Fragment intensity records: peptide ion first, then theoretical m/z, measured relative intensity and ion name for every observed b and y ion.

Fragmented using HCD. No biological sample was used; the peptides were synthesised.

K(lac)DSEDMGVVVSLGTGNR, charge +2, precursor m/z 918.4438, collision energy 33
175.119=16 y1;
289.162=3 y2;
316.150=49 b2;
346.183=11 y3;
403.182=30 b3;
447.231=7 y4;
504.252=48 y5;
532.225=8 b4;
617.337=18 y6;
647.252=22 b5;
704.369=100 y7;
778.292=3 b6;
803.437=78 y8;
835.314=7 b7;
902.505=100 y9;
934.382=9 b8;
1001.574=23 y10;
1033.451=5 b9;
1058.595=94 y11;
1189.636=43 y12;
1304.663=33 y13;
1433.705=12 y14;
1520.737=27 y15;
1635.764=10 y16

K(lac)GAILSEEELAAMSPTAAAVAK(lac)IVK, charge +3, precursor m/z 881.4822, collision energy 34
147.113=17 y1;
258.145=24 b2;
329.182=34 b3;
359.265=6 y3;
442.266=26 b4;
515.259=18 b9(2+);
555.350=32 b5;
559.381=8 y4;
570.853=15 y11(2+);
571.801=27 b10(2+);
607.319=30 b11(2+);
630.419=31 y5;
708.358=15 b13(2+);
729.487=21 y6;
771.425=11 b7;
800.524=23 y7;
871.561=33 y8;
900.467=18 b8;
942.598=18 y9;
1029.510=85 b9;
1043.646=16 y10;
1140.699=100 y11;
1142.591=16 b22(2+);
1142.594=16 b10;
1213.631=13 b11;
1227.731=44 y12;
1284.668=16 b12;
1358.771=15 y13

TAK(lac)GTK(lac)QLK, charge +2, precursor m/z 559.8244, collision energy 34
147.113=35 y1;
173.092=22 b2;
260.197=8 y2;
373.208=16 b3;
388.255=8 y3;
430.230=6 b4;
473.782=31 y7(2+);
509.301=3 y8(2+);
588.372=11 y4;
689.419=15 y5;
746.441=100 y6;
946.557=58 y7;
1017.594=5 y8

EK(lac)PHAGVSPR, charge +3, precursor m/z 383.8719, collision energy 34
136.589=1 y2(2+);
175.119=22 y1;
180.106=2 y3(2+);
272.172=24 y2;
330.166=2 b2;
359.204=23 y3;
362.198=58 y7(2+);
410.725=13 y8(2+);
458.272=6 y4;
515.294=61 y5;
586.331=100 y6;
723.390=16 y7

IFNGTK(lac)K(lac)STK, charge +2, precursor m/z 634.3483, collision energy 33
147.113=14 y1;
248.160=9 y2;
261.160=28 b2;
335.193=12 y3;
535.309=20 y4;
735.425=14 y5;
836.472=12 y6;
893.494=57 y7;
1007.537=100 y8;
1154.605=23 y9

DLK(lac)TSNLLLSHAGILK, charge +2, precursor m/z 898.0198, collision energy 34
147.113=44 y1;
229.118=23 b2;
260.197=26 y2;
429.234=100 b3;
430.302=32 y4;
501.340=31 y5;
530.282=21 b4;
579.324=28 b10(2+);
638.398=35 y6;
725.430=63 y7;
838.515=61 y8;
844.441=23 b7;
951.599=62 y9;
1064.683=19 y10;
1178.726=26 y11;
1265.758=60 y12;
1366.805=81 y13;
1566.921=13 y14

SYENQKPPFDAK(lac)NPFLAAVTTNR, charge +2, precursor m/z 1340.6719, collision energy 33
175.119=20 y1;
251.103=34 b2;
380.145=13 b3;
491.257=18 y4;
494.188=28 b4;
590.326=14 y5;
622.247=29 b5;
661.363=14 y6;
732.400=18 y7;
847.394=15 b7;
966.005=49 y17(2+);
1089.605=61 y10;
1203.648=28 y11;
1403.764=19 y12;
1474.801=34 y13;
1833.949=15 y16;
1931.002=100 y17

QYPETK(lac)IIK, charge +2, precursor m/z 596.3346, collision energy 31
147.113=31 y1;
260.197=13 y2;
292.129=24 b2;
373.281=7 y3;
402.247=2 y6(2+);
450.774=68 y7(2+);
523.282=1 b8(2+);
573.397=2 y4;
619.272=1 b5;
674.445=16 y5;
803.487=10 y6;
900.540=100 y7;
1063.603=1 y8

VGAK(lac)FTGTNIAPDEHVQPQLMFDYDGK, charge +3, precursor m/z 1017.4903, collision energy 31
147.113=24 y1;
157.097=48 b2;
204.134=33 y2;
228.134=17 b3;
319.161=11 y3;
428.250=68 b4;
482.225=33 y4;
566.803=4 b11(2+);
575.319=17 b5;
597.251=18 y5;
607.282=5 y10(2+);
671.311=1 y11(2+);
676.366=12 b6;
733.388=5 b7;
737.365=1 b14(2+);
744.320=23 y6;
805.894=8 b15(2+);
853.896=25 y14(2+);
855.428=9 b16(2+);
875.360=13 y7;
911.409=8 y15(2+);
948.479=10 b9;
959.936=72 y16(2+);
967.984=2 b18(2+);
988.444=1 y8;
995.454=100 y17(2+);
1051.996=15 y18(2+);
1061.563=11 b10;
1109.018=3 y19(2+);
1132.600=4 b11;
1188.052=14 y21(2+);
1213.556=75 y10;
1238.576=49 y22(2+);
1312.110=45 y23(2+);
1341.614=5 y11;
1412.168=2 y24(2+);
1440.683=13 y12;
1447.687=4 y25(2+);
1577.742=6 y13;
1918.864=13 y16;
1989.901=2 y17

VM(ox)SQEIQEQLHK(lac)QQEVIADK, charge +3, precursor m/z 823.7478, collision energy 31
147.113=40 y1;
167.092=24 y3(2+);
247.111=100 b2;
262.140=44 y2;
273.168=5 y5(2+);
333.177=65 y3;
334.143=14 b3;
446.261=43 y4;
462.202=8 b4;
545.329=10 y5;
591.244=6 b5;
634.336=27 y10(2+);
674.372=11 y6;
690.878=3 y11(2+);
704.328=7 b6;
754.907=4 y12(2+);
770.377=1 b12(2+);
819.428=19 y13(2+);
832.387=7 b7;
883.458=22 y14(2+);
930.489=14 y8;
940.000=44 y15(2+);
962.957=2 b15(2+);
1004.521=36 y16(2+);
1012.491=1 b16(2+);
1068.550=12 y17(2+);
1069.033=12 b17(2+);
1104.552=7 b18(2+);
1112.066=96 y18(2+);
1130.605=15 y9;
1185.584=4 y19(2+);
1267.664=16 y10;
1339.631=1 b11;
1380.748=4 y11;
1508.807=8 y12;
1637.849=6 y13;
1765.908=2 y14

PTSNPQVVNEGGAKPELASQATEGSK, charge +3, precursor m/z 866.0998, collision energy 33
147.113=16 y1;
199.108=37 b2;
234.145=10 y2;
286.140=7 b3;
291.166=21 y3;
400.183=34 b4;
521.257=9 y5;
592.294=14 y6;
609.304=17 y12(2+);
625.294=13 b6;
673.352=7 y13(2+);
724.362=15 b7;
807.384=17 y8;
878.421=17 y9;
887.434=23 y18(2+);
936.969=18 y19(2+);
937.474=34 b9;
986.503=18 y20(2+);
991.505=11 y10;
1050.532=10 y21(2+);
1099.058=66 y22(2+);
1199.596=28 y24(2+);
1217.601=100 y12;
1250.120=10 y25(2+);
1345.696=10 y13;
1530.776=9 y16;
1773.861=8 y18;
1872.930=9 y19

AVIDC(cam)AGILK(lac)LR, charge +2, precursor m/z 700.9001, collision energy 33
171.113=46 b2;
175.119=25 y1;
284.197=7 b3;
288.203=21 y2;
399.224=8 b4;
488.319=25 y3;
601.403=51 y4;
687.313=5 b7;
714.487=17 y5;
771.509=100 y6;
842.546=65 y7